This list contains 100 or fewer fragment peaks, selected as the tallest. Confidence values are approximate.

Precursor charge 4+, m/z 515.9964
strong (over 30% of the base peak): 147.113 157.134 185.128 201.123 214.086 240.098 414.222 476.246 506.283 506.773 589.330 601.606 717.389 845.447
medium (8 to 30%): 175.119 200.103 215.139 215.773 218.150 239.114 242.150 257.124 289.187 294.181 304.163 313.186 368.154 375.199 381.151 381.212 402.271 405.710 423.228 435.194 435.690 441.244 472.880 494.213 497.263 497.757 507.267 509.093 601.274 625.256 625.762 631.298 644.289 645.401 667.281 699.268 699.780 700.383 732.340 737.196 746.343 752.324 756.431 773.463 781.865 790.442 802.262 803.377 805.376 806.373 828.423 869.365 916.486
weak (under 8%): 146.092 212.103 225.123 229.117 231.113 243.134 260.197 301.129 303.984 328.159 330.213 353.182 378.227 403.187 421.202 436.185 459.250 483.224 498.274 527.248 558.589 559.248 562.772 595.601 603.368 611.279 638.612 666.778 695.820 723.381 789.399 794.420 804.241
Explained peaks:
* 175.119 = y1+ +R
* 527.248 = y8++
* 562.772 = y9++ +A
* 631.298 = y10++ +H
* 421.202 = y10+++
* 695.820 = y11++ +E
* 746.343 = y12++ +T
* 781.865 = y13++ +A
* 242.150 = b2+ +LQ
* 806.373 = y6-NH3+
* 225.123 = b2-NH3+
* 353.182 = b3-NH3+
* 611.279 = b11-NH3++
First choice: LQQEATEHATESEERFR, 90%
Modifications: none | Chemical formula: C85H133N27O33 | Calculated mass: 2059.9559 Da | Share of listed intensity explained: 7% | Bond coverage: 8 of 16 | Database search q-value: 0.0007 | Precursor neutral mass: 2059.956 Da | Order taken from the database: L1-Q2, Q3-E4, T10-F16
Probably co-isolated: LAQQLTAER/2 at m/z 515.29, with b2+ 185.128, y2+ 304.163, b3+ 313.186, y3+ 375.199, b4+ 441.244, y4+ 476.246, y5+ 589.330, y6+ 717.389, y7+ 845.447, y8+ 916.486

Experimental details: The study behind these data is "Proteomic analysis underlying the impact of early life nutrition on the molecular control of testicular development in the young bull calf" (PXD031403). Biological source: Bos taurus. Sample details: material: testes parenchyma. The proteins were cleaved with trypsin. Setup: Q Exactive, HCD.